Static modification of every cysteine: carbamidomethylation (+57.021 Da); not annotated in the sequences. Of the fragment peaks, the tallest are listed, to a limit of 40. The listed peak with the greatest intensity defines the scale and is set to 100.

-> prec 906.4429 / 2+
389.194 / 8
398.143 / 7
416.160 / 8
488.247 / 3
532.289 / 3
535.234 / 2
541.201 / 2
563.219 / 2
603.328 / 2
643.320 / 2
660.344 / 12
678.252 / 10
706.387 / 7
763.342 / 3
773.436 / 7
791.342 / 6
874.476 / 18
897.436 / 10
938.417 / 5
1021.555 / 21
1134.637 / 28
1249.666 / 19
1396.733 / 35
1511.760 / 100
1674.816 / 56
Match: HYDFDLFTIGAGSGGVR
Confidence: 99%
Formula: C82H118N22O25; Calculated mass: 1810.8638 Da; Share of listed intensity explained: 95%; Bonds covered: 11 of 16; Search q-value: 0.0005; Precursor neutral mass: 1810.871 Da; Residues whose order the peaks leave open: G12-R17
Peak annotations: 1511.760 (y15) | 1674.816 (y16) | 1396.733 (y14) | 1134.637 (y12) | 1021.555 (y11) | 1249.666 (y13) | 874.476 (y10) | 660.344 (y8) | 678.252 (b5) | 897.436 (precursor-18(2+)) | 416.160 (b3) | 398.143 (b3-18) | 773.436 (y9) | 791.342 (b6) | 938.417 (b7) | 763.342 (a6) | 532.289 (y6) | 603.328 (y7) | 563.219 (b4) | 643.320 (y8-17) | 535.234 (a4) | 541.201 (internal-YDFD)

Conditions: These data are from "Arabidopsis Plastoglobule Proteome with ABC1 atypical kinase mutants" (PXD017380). Species of origin: Arabidopsis thaliana. Sample details: strain: Col-0; time: 2.5 weeks growth; medium: soil, 16 hour photoperiod. The proteins had been digested by trypsin. Run on Q Exactive.